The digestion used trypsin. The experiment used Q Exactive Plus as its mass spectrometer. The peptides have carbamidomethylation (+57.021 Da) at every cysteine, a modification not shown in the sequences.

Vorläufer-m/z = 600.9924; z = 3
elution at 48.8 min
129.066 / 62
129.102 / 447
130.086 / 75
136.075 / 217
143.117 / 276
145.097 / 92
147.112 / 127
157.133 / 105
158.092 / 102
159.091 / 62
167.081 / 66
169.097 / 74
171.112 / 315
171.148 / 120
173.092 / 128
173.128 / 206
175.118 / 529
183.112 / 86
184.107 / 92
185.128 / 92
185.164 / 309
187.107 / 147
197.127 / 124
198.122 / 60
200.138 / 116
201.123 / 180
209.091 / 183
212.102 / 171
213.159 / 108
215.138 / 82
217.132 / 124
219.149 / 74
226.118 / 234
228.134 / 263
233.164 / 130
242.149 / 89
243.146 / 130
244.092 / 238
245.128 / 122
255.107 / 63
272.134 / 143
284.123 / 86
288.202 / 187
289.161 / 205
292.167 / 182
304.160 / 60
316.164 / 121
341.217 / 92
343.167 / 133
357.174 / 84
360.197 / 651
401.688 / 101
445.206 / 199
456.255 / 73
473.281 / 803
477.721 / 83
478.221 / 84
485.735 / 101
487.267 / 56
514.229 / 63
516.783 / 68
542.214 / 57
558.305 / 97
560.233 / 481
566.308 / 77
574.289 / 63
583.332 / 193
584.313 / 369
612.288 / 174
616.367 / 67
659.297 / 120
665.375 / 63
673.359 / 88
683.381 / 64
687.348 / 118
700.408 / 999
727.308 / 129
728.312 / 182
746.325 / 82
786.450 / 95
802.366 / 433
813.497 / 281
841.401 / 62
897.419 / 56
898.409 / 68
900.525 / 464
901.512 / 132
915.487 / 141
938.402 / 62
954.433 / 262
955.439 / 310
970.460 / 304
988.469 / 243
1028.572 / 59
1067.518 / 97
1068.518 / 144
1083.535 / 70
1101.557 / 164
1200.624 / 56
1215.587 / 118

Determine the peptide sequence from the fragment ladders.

The precursor is at m/z 600.9924, its charge is 3+, and its neutral mass is 1799.955 Da.

The y series goes from the C-terminus, and its starting value is water plus a proton (19.018):
y1 175.118: +156.100 = R
y2 289.161: +114.043 = N
y3 360.197: +71.036 = A
y4 473.281: +113.084 = L/I
y6 700.408: +227.127 = possibly A + R, or L/I + N, or Q + V (order not shown)
y7 813.497: +113.089 = L/I
y8 900.525: +87.028 = S
From the last y ion to the whole peptide (MH+): 900.44 = an unread stretch

b series from the N-terminal end, starting value H+ (1.007):
b2 243.146: +242.139 = possibly E + L/I, or K + N (order not shown)
b4 487.267: +244.121 = possibly F + P, or L/I + M (order not shown)
b5 558.305: +71.038 = A
b6 687.348: +129.043 = E
b7 802.366: +115.018 = D
b9 988.469: +186.103 = possibly S + V (order not shown)
b10 1101.557: +113.088 = L/I
b11 1200.624: +99.067 = V

b 802.366 plus y 900.525 differs from the neutral mass plus two protons by 99.08 = V
b 1200.624 plus y 473.281 differs from the neutral mass plus two protons by 128.06 = Q

Combined: [242.139 Da][244.121 Da]AEDVSLVQLANR. These steps give only the mass of each gap. L stands for leucine or isoleucine, which have the same mass.

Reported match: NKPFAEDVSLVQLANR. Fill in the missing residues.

242.139 = NK (calculated 242.138)
244.121 = PF (calculated 244.121)
Peptide mass: 1799.953 Da (calculated).

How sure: confident, 98%
Annotation:
y1	175.118
y2	289.161
y3	360.197
y4	473.281
y6	700.408
y7	813.497
y8	900.525
b2	243.146
b4	487.267
b5	558.305
b6	687.348
b7	802.366
b7^2+	401.688
b9	988.469
b10	1101.557
b11	1200.624
y1-NH3	158.092
y2-NH3	272.134
y3-NH3	343.167
y4-NH3	456.255
y5-NH3	584.313
y6-NH3	683.381
b2-NH3	226.118
b9-H2O	970.460
b9-H2O^2+	485.735
b10-H2O	1083.535
internal LA-CO	157.133
internal VS-H2O	169.097
internal SL-CO	173.128
internal SL-H2O	183.112
internal LA	185.128
internal LV-CO	185.164
internal VS	187.107
internal VQ-CO	200.138
internal SL	201.123
internal LV	213.159
internal PF-CO	217.132
internal VQ	228.134
internal PF	245.128
internal PFA	316.164
internal LVQ	341.217
internal PFAE	445.206
internal PFAED	560.233
internal PFAEDV	659.297
Likely also present: LGADQVFLGGLDGNHER (3+, m/z 599.97): b2 171.112, b3 242.149, y2 304.160, b4 357.174, y6 727.308, y8 897.419, y9 954.433, y10 1067.518